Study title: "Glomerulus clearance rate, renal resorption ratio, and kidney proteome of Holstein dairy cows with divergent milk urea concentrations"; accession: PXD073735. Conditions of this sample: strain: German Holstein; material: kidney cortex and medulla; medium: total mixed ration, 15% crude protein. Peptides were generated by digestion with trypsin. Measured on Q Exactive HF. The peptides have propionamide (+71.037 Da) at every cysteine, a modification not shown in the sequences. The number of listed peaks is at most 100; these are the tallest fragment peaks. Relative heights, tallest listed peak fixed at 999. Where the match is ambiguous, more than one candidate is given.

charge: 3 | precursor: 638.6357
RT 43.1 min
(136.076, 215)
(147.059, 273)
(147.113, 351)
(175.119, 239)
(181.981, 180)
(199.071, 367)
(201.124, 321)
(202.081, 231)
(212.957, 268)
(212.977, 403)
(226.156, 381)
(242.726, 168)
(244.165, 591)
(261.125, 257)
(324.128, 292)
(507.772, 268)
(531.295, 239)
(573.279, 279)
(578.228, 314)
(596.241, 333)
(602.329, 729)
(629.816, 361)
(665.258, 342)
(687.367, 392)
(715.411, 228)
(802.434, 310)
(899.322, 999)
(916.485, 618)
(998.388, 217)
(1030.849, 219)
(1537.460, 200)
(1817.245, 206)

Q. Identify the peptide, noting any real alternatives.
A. HQDAGSCEVNSLACLPK
Match probability: 0.99

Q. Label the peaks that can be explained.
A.
mz,ion
147.113,y_1
244.165,y_2
531.295,y_4
602.329,y_5
715.411,y_6
802.434,y_7
916.485,y_8
596.241,b_6
899.322,b_8
998.388,b_9
578.228,b_6-H2O
201.124,SL internal
202.081,NS internal

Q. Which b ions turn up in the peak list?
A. b6, b8 and b9.

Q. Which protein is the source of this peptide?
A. Amine oxidase [copper-containing] 3 (AOC3, Q9TTK6), residues 728 to 744.

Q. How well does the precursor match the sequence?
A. m/z calculated: 638.6330. Resulting error: +4.2 ppm.